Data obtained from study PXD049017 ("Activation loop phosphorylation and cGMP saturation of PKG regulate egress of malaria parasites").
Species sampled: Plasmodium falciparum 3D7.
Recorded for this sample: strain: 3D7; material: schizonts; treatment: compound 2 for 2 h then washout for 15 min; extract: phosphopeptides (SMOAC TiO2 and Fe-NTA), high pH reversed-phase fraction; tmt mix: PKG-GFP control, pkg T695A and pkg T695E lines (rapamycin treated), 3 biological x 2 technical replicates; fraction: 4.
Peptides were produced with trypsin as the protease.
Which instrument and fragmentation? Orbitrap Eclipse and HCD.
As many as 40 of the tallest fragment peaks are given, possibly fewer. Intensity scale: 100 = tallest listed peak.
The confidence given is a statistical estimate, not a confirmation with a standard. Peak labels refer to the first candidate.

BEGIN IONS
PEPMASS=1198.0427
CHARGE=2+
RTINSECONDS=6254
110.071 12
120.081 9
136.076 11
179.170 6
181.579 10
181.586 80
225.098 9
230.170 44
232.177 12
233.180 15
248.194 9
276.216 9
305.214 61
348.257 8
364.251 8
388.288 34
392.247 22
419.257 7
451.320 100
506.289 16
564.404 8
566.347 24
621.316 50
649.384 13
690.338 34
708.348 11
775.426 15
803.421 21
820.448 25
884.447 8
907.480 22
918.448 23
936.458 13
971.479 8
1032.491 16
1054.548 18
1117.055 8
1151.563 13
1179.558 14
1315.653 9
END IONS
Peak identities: imm F 120.08; whole tag 305.21; a(1) 364.25; b(1) 392.25; y(1) 451.32; b(2) 506.29; y(2) 566.35; b(3) 621.32; y(3)-64 649.38; b(4)-18 690.34; b(4) 708.35; b(5)-18 803.42; y(5)-64 820.45; y(5) 884.45; b(6)-18 918.45; b(6) 936.46; b(7)-18 1032.49; b(8)-18 1179.56
Call: [+304.2071]-SNDSIDNFFS[+79.9663]GNM[+15.9949]DK[+304.2071]
Probability correct: 0.55
Not ruled out: [+304.2071]-SNDS[+79.9663]IDNFFSGNM[+15.9949]DK[+304.2071], 0.45
These differ only in where the modification sits.
Measured neutral mass: 2394.071 Da